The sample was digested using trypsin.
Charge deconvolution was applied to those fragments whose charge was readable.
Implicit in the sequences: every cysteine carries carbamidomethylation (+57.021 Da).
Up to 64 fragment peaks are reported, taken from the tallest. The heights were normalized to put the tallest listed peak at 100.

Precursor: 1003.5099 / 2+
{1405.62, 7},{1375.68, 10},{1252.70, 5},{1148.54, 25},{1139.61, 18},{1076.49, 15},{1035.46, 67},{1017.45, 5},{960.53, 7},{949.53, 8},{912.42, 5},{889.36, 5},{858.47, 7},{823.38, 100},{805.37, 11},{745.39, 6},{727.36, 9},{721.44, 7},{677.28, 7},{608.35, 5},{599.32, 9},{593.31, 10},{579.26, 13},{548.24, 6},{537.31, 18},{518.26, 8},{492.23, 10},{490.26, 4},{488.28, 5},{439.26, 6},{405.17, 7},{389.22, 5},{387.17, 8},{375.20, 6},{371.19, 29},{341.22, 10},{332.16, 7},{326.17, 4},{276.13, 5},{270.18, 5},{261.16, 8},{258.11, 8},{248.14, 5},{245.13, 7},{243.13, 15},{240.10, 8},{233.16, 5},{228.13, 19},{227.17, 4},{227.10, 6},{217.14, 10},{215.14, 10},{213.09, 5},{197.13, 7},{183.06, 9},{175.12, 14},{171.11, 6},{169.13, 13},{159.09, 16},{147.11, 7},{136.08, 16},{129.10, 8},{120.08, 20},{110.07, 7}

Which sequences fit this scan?
IEQFLNLLPDPFSSEEK
How sure: 99%
Lower-ranked matches: none

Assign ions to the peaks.
imm F 120.08, y1-H2O+ 129.10, y1+ 147.11, int PD 213.09, a2+ 215.14, int PF-CO 217.14, int LL 227.17, int LN 228.13, int FL-CO 233.16, int EQ-H2O 240.10, b2+ 243.13, int PF 245.13, int QF-CO 248.14, int EQ 258.11, int FL 261.16, int QF 276.13, int LPD 326.17, int PFS 332.16, int LNL 341.22, b3+ 371.19, int FLN 375.20, int EQF-H2O 387.17, int QFL 389.22, int EQF 405.17, int LLPD 439.26, int FLNL 488.28, a4+ 490.26, y4+ 492.23, b4+ 518.26, int PFSSE 548.24, y5+ 579.26, int PFSSEE 677.28, b6+ 745.39, y7-H2O+ 805.37, y7+ 823.38, b7+ 858.47, y9-H2O+ 1017.45, y9+ 1035.46, y10+ 1148.54, y12+ 1375.68

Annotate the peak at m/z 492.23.
At m/z 492.23 the ion is y4+, which denotes the last 4 residues (SEEK), charge 1+.

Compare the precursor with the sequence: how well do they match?
The calculated value is m/z 1003.5095, and the resulting error is +0.4 ppm.

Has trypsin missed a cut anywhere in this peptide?
No, none.

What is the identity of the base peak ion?
The peak at m/z 823.38 is the ion y7+, which here means the last 7 residues (PFSSEEK), charge 1+.